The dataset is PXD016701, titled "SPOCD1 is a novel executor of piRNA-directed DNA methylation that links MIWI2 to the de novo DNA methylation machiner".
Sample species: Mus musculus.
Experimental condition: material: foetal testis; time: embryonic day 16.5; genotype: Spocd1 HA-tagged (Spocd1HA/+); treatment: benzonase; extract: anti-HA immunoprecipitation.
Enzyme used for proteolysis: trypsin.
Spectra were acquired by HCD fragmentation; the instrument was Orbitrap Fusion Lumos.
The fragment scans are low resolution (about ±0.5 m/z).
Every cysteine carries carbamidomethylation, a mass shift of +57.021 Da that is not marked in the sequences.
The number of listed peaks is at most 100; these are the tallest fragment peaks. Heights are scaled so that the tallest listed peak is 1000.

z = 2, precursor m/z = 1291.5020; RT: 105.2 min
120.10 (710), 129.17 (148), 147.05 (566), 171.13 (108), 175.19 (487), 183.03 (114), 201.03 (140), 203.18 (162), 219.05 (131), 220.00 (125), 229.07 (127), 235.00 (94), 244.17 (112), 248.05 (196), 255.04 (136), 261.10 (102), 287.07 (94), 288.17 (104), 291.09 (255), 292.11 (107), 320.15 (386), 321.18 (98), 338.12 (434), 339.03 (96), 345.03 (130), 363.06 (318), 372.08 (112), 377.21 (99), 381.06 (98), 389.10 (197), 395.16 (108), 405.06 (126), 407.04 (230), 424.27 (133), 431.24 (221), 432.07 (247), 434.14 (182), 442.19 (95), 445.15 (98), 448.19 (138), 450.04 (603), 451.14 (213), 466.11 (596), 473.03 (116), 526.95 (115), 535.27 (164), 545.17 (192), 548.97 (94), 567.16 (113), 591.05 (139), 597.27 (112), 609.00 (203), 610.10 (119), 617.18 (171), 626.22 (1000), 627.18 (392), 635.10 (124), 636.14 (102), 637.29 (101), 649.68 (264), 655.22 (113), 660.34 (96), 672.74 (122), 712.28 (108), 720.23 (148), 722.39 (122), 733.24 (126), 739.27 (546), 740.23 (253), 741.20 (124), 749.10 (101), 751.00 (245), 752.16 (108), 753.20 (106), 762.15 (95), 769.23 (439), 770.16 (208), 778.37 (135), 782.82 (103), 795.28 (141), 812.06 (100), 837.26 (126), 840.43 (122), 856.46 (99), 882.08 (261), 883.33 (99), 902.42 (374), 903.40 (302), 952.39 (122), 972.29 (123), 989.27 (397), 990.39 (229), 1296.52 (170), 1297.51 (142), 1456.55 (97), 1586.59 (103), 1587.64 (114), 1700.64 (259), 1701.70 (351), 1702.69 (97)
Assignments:
  175.19 y1+ +R
  338.12 y2+ +Y
  466.11 y3+ +Q
  626.22 y4+ +C
  739.27 y5+ +L
  902.42 y6+ +Y
  989.27 y7+ +S
  1296.52 y10+ +GYS
  1456.55 y11+ +C
  1700.64 y13+ +DE
  320.15 b3+ +DGF
  407.04 b4+ +S
  567.16 b5+ +C
  769.23 b7+ +SD
  448.19 y3-H2O+
  972.29 y7-NH3+
  389.10 b4-H2O+
  120.10 immonium F
  627.18 y4+ iso1
  740.23 y5+ iso1
  770.16 b7+ iso1
  990.39 y7+ iso1
  1297.51 y10+ iso1
Sequences that fit:
1) DGFSCSDIDECGYSSYLCQYR (0.99)
Modifications: only the fixed ones; Chemical formula: C107H152N28O41S3; Cleavages seen: 14 of 20; From protein: EGF-containing fibulin-like extracellular matrix protein 2 (Efemp2, Q9WVJ9); Neutral mass: 2580.989 Da; Order not fixed by the main ion series: D1-F3, S6-D7, D9-E10, G12-S14